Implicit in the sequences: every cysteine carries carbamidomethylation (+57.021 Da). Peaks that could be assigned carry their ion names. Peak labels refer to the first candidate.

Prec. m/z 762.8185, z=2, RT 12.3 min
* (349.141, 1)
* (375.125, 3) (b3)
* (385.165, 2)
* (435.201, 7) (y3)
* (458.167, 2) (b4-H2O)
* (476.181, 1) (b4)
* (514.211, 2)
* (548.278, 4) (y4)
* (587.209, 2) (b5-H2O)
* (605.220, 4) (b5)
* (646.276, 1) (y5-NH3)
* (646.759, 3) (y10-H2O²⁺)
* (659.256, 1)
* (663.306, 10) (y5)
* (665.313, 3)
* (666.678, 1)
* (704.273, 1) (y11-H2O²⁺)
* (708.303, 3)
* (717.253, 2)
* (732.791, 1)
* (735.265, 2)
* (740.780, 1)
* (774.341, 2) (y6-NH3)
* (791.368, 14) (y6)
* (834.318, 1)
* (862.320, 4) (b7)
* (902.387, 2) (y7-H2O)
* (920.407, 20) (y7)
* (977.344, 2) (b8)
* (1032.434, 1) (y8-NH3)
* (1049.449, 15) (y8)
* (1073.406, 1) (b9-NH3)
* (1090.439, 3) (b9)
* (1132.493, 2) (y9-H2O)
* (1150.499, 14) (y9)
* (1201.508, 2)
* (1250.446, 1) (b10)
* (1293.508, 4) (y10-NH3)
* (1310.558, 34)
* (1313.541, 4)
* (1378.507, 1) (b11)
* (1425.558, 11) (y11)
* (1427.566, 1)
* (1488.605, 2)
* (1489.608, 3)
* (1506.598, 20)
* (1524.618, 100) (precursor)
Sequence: VDCTEEQDLCQK
Estimated probability: 99%
Alternatives: none found
PTMs: only the fixed ones
Molecular formula: C59H97N17O26S2
Calculated mass: 1523.6232 Da
Precursor mass error: -0.5 ppm
Share of listed intensity explained: 73%
Order not shown by the fragments: D2-C3

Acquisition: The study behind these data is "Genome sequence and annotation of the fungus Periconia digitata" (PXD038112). Source species: Periconia digitata. The sample: strain: Y3 (CNCM I-4278); material: mycelium. Digestion enzyme: trypsin. These spectra were measured on timsTOF Pro.